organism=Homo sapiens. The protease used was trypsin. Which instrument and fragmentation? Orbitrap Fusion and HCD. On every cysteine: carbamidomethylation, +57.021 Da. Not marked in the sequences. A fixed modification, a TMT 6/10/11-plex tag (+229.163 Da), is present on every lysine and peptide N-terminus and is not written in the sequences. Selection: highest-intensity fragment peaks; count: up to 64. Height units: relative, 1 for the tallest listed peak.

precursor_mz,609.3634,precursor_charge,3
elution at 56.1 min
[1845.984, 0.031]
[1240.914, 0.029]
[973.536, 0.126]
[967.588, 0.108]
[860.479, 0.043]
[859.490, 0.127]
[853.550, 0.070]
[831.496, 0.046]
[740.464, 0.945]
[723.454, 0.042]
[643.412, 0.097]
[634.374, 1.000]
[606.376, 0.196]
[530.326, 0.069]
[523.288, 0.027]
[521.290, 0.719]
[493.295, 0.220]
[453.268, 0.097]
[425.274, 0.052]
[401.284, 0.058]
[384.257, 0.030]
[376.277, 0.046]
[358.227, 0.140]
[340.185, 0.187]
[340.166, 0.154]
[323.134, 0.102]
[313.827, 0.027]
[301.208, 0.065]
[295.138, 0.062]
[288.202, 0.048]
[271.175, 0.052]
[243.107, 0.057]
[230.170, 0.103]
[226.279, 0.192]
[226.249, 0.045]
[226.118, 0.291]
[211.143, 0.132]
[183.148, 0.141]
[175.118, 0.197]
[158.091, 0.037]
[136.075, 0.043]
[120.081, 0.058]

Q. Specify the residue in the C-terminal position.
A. Arginine [R].

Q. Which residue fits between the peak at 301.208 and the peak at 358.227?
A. The spacing of 57.019 matches glycine (G), whose residue mass is 57.021.

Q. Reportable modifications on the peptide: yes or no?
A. No modifications to list.

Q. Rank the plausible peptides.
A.
- AGYLPQNIPLEIIR | 99%

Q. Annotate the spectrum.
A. 136.075 = imm Y | 158.091 = y1-NH3+ | 175.118 = y1+ | 183.148 = internal LP-CO | 211.143 = internal LP | 226.118 = internal PQ | 230.170 = cleaved tag | 243.107 = internal QN | 271.175 = y2-NH3+ | 288.202 = y2+ | 301.208 = b1+ | 340.185 = internal PLE | 358.227 = b2+ | 384.257 = y3-NH3+ | 401.284 = y3+ | 453.268 = internal IPLE | 493.295 = a3+ | 521.290 = b3+ | 530.326 = y4+ | 606.376 = a4+ | 634.374 = b4+ | 643.412 = y5+ | 740.464 = y6+ | 853.550 = y7+ | 859.490 = b6+ | 967.588 = y8+ | 973.536 = b7+